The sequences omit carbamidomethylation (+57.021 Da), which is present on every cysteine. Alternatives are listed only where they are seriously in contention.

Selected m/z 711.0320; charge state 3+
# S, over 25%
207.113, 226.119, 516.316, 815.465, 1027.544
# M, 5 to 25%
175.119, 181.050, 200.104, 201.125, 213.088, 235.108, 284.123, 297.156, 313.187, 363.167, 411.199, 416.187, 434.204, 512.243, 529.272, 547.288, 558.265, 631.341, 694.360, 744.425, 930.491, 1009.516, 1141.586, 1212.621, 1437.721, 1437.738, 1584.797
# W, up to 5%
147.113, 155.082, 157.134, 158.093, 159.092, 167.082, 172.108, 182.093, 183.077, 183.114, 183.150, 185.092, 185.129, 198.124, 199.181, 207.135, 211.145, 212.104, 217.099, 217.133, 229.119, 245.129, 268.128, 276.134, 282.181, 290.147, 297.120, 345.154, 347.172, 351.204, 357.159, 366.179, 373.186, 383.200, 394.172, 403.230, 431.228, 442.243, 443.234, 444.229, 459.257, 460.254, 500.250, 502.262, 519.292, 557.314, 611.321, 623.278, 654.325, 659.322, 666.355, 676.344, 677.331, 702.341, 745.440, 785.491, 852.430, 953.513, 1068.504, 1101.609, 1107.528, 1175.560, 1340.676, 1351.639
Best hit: SFQALFPQANPDALDLLDR [99%]
Modified residues: none | Elemental formula: C96H147N25O30 | Theoretical neutral mass: 2130.0746 Da | Precursor mass error: -0.2 ppm | Backbone bonds with an ion: 17 of 18 | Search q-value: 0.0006 | Organism: Sordaria macrospora | Observed mass: 2130.074 Da | Residues whose order the peaks leave open: S1-F2
Ion assignments: 175.12 [y1], 290.15 [y2], 403.23 [y3], 516.32 [y4], 631.34 [y5], 744.43 [y6], 815.47 [y7], 930.49 [y8], 1027.54 [y9], 1141.59 [y10], 1212.62 [y11], 1340.68 [y12], 1437.74 [y13], 1584.80 [y14], 235.11 [b2], 363.17 [b3], 434.20 [b4], 547.29 [b5], 694.36 [b6], 158.09 [y1-NH3], 217.10 [b2-H2O], 345.15 [b3-H2O], 676.34 [b6-H2O], 677.33 [b6-NH3], 207.11 [a2], 519.29 [a5], 157.13 [int. AL-CO], 172.11 [int. QA-CO], 185.09 [int. PD-CO], 185.13 [int. AL], 198.12 [int. PQ-CO], 200.10 [int. QA], 201.13 [int. LD-CO], 212.10 [int. NP], 213.09 [int. PD], 217.13 [int. FP-CO], 226.12 [int. PQ], 229.12 [int. LD], 245.13 [int. FP], 276.13 [int. FQ], 284.12 [int. PDA], 297.16 [int. PQA], 313.19 [int. QAL], 347.17 [int. FQA], 373.19 [int. FPQ], 411.20 [int. PQAN], 460.25 [int. FQAL], 623.28 [int. PQANPD]

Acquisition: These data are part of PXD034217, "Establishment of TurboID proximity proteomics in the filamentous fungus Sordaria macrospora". The sample was taken from Sordaria macrospora. The sample: material: mycelium; medium: Sordaria Westergaard's medium with 50 nM biotin and 40 mg/L arginine; time: 4 days growth; treatment: biotin boost 10 µM, 30 min; extract: biotin affinity purification (Strep-Tactin). Proteins were subjected to digestion with trypsin. Instrument of acquisition: Q Exactive HF. These are deconvoluted peaks, so an ion of higher charge, the precursor included, can appear at its 1+ m/z.